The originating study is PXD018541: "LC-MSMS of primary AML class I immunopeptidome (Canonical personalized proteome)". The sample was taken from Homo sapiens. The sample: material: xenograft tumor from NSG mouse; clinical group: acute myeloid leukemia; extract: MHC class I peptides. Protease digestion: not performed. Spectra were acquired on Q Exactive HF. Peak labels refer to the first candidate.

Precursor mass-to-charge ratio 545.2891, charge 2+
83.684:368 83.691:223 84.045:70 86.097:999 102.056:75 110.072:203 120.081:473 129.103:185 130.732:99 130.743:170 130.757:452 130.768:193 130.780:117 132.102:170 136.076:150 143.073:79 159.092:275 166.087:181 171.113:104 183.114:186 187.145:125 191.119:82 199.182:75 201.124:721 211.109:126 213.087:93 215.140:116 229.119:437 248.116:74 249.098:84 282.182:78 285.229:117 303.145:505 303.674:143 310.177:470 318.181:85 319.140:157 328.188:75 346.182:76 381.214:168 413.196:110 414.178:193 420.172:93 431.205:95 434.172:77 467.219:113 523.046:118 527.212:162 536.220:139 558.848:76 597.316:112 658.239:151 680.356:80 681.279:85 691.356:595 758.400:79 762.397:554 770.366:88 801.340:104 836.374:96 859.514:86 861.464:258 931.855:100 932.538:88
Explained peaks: 166.09 [y1+ +F], 303.15 [y2+ +H], 431.21 [y3+ +Q], 691.36 [y5+ +FI], 346.18 [y5++], 762.40 [y6+ +A], 861.46 [y7+ +V], 229.12 [b2+ +EV], 328.19 [b3+ +V], 413.20 [y3-H2O+], 414.18 [y3-NH3+], 211.11 [b2-H2O+], 310.18 [b3-H2O+], 381.21 [b4-H2O+], 102.06 [a1+], 201.12 [a2+], 171.11 [int VA], 318.18 [int VAF], 84.05 [immonium E-H2O], 86.10 [immonium L/I], 110.07 [immonium H], 120.08 [immonium F]
What it could be:
* EVVAFIQHF (0.99)
Modifications: none; Theoretical neutral mass: 1088.5655 Da; Cleavages seen: 6 of 8; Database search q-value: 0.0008; Protein match: Intermembrane lipid transfer protein VPS13D (VPS13D, Q5THJ4); Observed mass: 1088.564 Da; Residues the ladder does not order: E1-V2, F5-I6